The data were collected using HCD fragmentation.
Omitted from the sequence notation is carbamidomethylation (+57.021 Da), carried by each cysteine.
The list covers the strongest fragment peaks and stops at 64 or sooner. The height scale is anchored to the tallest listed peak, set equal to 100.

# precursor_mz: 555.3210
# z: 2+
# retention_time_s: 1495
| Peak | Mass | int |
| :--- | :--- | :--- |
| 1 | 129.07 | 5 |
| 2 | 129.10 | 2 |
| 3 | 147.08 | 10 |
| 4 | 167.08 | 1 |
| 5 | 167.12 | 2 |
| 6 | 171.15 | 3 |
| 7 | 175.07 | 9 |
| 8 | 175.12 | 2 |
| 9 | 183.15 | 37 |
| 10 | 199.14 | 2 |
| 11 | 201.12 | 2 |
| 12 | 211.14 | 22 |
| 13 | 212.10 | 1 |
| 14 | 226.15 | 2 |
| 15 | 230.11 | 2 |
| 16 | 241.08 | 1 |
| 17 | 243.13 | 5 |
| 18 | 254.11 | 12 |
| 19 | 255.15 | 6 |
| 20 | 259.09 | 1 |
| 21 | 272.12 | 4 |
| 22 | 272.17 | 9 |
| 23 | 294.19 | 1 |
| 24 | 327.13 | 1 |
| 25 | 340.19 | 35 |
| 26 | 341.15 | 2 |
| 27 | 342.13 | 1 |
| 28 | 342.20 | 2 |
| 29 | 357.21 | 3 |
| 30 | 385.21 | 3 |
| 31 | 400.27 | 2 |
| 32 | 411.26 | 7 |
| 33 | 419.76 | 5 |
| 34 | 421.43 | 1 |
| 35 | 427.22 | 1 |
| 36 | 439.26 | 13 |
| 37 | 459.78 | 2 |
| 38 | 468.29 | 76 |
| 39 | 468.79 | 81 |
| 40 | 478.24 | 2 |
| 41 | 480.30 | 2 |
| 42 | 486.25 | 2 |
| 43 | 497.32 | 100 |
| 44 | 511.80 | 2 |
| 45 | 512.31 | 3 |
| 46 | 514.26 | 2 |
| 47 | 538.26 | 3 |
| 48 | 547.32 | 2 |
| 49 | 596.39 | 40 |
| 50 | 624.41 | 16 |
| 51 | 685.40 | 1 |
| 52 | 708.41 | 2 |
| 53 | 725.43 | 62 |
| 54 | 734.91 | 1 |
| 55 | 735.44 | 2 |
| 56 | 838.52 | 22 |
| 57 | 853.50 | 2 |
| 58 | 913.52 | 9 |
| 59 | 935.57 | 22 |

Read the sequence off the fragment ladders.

The precursor appears at m/z 555.3210 with charge 2+; its neutral mass is 1108.627 Da.

y series read C-terminus first; origin at water plus a proton (19.018):
y1 175.12: +156.10 = R
y2 272.17: +97.05 = P
y3 400.27: +128.10 = K
y4 497.32: +97.05 = P
y5 596.39: +99.07 = V
y6 725.43: +129.04 = E
y7 838.52: +113.09 = L/I
y8 935.57: +97.05 = P
Taking the last y ion from MH+ leaves 174.06 = tentatively S + S

b ladder, starting at 1.007 for a proton, read from the N-terminus:
b2 175.07: +174.06 = tentatively S + S
b3 272.12: +97.05 = P
b4 385.21: +113.09 = L/I

From these steps alone: [gap 174.06]PLEVPKPR. L = Leu or Ile.

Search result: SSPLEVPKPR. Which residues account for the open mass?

174.06 = SS (calculated 174.064)
The whole peptide comes to 1108.624 Da, against 1108.627 measured.

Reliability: 99%
Peak annotations:
mz,ion
497.32,y4
468.79,y8(2+) M+1
468.29,y8(2+)
725.43,y6
596.39,y5
183.15,internal-PL-28
340.19,internal-PLE
211.14,internal-PL
935.57,y8
838.52,y7
439.26,internal-PLEV
254.11,b3-18
147.08,a2
272.17,y2
175.07,b2
255.15,y2-17
419.76,y7(2+)
243.13,internal-LE
272.12,b3
357.21,a4
385.21,b4
226.15,internal-PK
511.80,y9(2+)
480.30,y4-17
175.12,y1
708.41,y6-17
400.27,y3